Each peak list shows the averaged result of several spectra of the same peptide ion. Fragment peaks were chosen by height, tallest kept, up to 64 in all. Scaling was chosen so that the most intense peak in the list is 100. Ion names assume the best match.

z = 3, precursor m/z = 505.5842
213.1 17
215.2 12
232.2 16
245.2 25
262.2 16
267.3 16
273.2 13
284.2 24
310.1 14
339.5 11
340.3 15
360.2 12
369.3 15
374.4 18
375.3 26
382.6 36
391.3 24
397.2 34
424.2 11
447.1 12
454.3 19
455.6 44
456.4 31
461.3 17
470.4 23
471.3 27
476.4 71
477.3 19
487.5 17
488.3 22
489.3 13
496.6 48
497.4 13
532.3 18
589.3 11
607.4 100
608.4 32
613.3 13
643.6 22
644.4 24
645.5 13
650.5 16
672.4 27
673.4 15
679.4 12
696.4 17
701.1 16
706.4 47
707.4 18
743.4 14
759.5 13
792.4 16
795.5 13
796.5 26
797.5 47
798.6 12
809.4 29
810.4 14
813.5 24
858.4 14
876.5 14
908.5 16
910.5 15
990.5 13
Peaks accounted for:
mz,ion
262.2,y2
375.3,y3
476.4,y4
607.4,y5
706.4,y6
876.5,y8
990.5,y9
650.5,y12++
701.1,y13++
273.2,b3
696.4,b7
809.4,b8
908.5,b9
360.2,a4
245.2,a3 or y2-NH3
477.3,y4 M+1
608.4,y5 M+1
707.4,y6 M+1
810.4,b8 M+1
What it could be:
  NTGDHNGLVMTLSR (prob. 0.99)
Modifications: none
Elemental formula: C61H103N21O22S
Protein match: Uncharacterized protein YpfG (ypfG, P76559)
Protein positions: 45-58
Protein's organism: Escherichia coli
Stretches of unproven order: D4-H5, S13-R14

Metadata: Organism: Escherichia coli. Fragmentation type: HCD. MS2 resolution: low (0.5 m/z tolerance).